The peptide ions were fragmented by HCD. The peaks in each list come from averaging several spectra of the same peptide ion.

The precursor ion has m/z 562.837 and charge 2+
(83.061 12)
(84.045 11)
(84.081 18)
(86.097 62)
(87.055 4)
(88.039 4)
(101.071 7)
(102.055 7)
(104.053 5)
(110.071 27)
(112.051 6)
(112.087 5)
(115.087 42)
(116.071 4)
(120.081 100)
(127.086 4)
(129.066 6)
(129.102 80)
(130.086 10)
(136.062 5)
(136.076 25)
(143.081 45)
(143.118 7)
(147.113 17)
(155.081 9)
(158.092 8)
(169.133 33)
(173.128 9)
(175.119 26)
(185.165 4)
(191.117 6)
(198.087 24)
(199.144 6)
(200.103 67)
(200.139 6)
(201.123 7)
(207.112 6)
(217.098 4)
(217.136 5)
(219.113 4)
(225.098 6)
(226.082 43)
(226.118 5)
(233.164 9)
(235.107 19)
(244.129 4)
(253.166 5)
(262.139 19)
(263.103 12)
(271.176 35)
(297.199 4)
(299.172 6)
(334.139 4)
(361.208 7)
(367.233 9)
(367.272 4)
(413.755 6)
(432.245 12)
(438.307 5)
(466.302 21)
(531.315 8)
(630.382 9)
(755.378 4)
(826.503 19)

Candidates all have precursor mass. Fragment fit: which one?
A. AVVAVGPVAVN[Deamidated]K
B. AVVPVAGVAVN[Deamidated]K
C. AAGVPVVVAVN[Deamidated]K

Final answer: C, AAGVPVVVAVN[Deamidated]K. The counts of b and y ions that match are 5 for A, 7 for B and 11 for C.

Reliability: near certain, 99%
Fragment annotation: imm K-NH3 (84.081), a2 (115.087), y1-H2O (129.102), y1-NH3 (130.086), b2 (143.081), y1 (147.113), b3 (200.103), y2-H2O (244.129), y2 (262.139), a4 (271.176), b4 (299.172), y3 (361.208), y8++ (413.755), y4 (432.245), int(PVVVA) (466.302), y5 (531.315), y6 (630.382), y8 (826.503)